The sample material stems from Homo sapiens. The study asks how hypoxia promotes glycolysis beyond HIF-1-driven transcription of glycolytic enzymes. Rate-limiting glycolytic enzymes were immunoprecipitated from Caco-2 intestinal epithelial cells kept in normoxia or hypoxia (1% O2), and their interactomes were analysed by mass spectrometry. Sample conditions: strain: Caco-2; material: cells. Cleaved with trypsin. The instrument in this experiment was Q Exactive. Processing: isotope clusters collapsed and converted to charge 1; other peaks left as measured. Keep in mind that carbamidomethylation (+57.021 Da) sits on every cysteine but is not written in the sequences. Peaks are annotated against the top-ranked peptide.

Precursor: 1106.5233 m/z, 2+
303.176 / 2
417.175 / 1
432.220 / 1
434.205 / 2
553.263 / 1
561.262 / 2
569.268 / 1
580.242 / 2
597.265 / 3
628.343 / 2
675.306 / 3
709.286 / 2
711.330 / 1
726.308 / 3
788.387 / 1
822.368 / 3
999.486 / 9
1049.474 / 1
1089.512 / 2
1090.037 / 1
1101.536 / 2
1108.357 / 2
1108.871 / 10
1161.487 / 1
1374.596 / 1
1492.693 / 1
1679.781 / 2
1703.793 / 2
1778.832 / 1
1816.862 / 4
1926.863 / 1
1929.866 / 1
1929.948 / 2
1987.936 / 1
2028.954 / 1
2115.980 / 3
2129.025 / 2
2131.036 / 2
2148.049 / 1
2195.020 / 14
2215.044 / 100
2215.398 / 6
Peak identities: 303.18 (y(2)+) | 417.18 (b(4)-NH3+) | 432.22 (y(3)+) | 434.21 (b(4)+) | 561.26 (y(4)+) | 569.27 (a(5)+) | 580.24 (b(5)-NH3+) | 597.27 (b(5)+) | 675.31 (y(5)+) | 709.29 (b(6)-NH3+) | 726.31 (b(6)+) | 788.39 (y(6)+) | 822.37 (b(7)-NH3+) | 999.49 (y(8)+) | 1778.83 (y(14)+)
Peptide: QSAFYEILNM[Oxidation]PNLNEEQR (almost certain, 99%)
PTMs: oxidation on M10
Theoretical neutral mass: 2211.0266 Da
Cleavages seen: 9 of 17
Precursor neutral mass: 2211.032 Da